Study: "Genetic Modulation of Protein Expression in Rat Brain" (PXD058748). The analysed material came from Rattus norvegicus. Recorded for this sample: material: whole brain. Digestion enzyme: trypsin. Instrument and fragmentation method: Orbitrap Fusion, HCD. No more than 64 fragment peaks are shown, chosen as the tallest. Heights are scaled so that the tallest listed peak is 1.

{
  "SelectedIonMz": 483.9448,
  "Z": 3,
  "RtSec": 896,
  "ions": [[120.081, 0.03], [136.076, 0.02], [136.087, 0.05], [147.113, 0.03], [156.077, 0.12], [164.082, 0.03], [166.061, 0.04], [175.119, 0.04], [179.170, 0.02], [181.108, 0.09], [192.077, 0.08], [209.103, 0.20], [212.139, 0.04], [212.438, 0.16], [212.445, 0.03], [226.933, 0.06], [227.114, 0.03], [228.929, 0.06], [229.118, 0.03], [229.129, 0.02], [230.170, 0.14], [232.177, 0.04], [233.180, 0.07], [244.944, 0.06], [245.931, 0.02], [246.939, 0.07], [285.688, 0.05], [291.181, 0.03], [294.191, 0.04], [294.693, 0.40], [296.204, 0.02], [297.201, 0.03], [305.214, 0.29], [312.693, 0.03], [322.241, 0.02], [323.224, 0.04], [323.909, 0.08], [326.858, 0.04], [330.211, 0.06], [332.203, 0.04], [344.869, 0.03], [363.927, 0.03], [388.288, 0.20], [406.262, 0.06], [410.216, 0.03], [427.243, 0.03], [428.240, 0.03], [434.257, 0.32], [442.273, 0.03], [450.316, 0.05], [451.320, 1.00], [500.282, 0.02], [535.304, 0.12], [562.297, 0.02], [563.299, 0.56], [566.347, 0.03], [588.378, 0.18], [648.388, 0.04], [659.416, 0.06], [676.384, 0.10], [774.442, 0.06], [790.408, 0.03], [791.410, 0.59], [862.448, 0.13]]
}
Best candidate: (tmtpro)-EEIDAHK(tmtpro) (prob. 99%)
Elemental formula: C51[13C]14H106N12[15N]4O20
Theoretical neutral mass: 1448.8120 Da
Mass error: +0.4 ppm
Bond coverage: 6 of 6
Precursor neutral mass: 1448.813 Da
Order taken from the database: none
Explained peaks:
- internal AH-CO, 181.11
- internal AH, 209.10
- internal ID, 229.12
- y_2^2+, 294.69
- tag ion, 305.21
- y_3^2+, 330.21
- a_1, 406.26
- b_1, 434.26
- y_1, 451.32
- a_2, 535.30
- b_2, 563.30
- y_2, 588.38
- a_3, 648.39
- y_3, 659.42
- b_3, 676.38
- y_4, 774.44
- b_4, 791.41
- b_5, 862.45